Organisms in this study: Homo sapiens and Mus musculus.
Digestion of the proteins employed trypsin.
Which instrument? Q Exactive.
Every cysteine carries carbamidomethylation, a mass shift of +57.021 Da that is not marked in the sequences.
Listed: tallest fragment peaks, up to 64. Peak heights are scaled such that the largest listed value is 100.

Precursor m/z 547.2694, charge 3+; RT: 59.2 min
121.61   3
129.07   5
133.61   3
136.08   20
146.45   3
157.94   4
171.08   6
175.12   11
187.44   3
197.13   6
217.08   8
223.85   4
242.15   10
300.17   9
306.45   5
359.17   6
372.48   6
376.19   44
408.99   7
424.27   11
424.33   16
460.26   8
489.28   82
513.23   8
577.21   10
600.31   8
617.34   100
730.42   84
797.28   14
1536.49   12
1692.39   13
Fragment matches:
175.12: y1 +R
376.19: y3 +NS
489.28: y4 +I
617.34: y5 +Q
730.42: y6 +L
217.08: b2 +TD
577.21: b6
797.28: b8 +YG
359.17: y3-NH3
600.31: y5-NH3
300.17: y5-H2O^2
242.15: internal LQ
136.08: immonium Y
Sequences that fit:
1. TDGSTDYGILQINSR (prob. 99%)
Mods: none; Formula: C68H110N20O27; Protein: Lysozyme C (LYZ, P00698); Precursor neutral mass: 1638.786 Da; Specificity: one end was not made by the enzyme; Order not shown by the fragments: T1-D2, G3-D6, Y7-G8, N13-S14